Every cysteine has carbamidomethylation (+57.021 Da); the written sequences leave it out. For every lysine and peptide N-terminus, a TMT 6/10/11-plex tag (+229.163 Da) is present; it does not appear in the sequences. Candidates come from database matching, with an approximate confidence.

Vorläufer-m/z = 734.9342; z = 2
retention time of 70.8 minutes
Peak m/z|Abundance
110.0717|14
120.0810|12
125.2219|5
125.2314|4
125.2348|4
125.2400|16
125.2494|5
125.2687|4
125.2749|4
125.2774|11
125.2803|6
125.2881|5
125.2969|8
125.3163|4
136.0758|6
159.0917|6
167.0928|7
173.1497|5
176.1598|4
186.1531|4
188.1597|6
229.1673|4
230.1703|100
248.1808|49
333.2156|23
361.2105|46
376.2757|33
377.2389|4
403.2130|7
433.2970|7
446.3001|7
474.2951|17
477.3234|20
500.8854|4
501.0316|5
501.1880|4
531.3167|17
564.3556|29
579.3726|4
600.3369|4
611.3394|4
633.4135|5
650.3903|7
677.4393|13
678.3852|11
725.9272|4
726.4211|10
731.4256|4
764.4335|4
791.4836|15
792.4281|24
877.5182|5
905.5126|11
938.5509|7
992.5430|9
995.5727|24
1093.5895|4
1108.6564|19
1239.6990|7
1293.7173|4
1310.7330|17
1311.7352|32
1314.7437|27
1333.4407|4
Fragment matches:
y1	376.28
y2	477.32
y3	564.36
y4	677.44
y5	791.48
y6	938.55
y7	995.57
y8	1108.66
b1	361.21
b2	474.30
b3	531.32
b4	678.39
b5	792.43
b6	905.51
b7	992.54
b8	1093.59
a1	333.22
a2	446.30
a4	650.39
a5	764.43
a6	877.52
precursor-H2O 2+	725.93
precursor-NH3 2+	726.42
F immonium	120.08
intact tag	230.17
First choice: MLGFNLSTK (99%)
Modified residues: only the fixed ones | Formula: C61[13C]8H115N13[15N]2O17S | Calculated monoisotopic mass: 1467.8525 Da | Mass error: +0.9 ppm | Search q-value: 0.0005 | Measured neutral mass: 1467.854 Da

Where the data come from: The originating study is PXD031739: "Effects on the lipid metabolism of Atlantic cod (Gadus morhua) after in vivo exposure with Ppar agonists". The analysed material came from Gadus morhua. Recorded for this sample: material: liver. Proteins were digested with trypsin. Fragmentation: HCD; instrument: Q Exactive.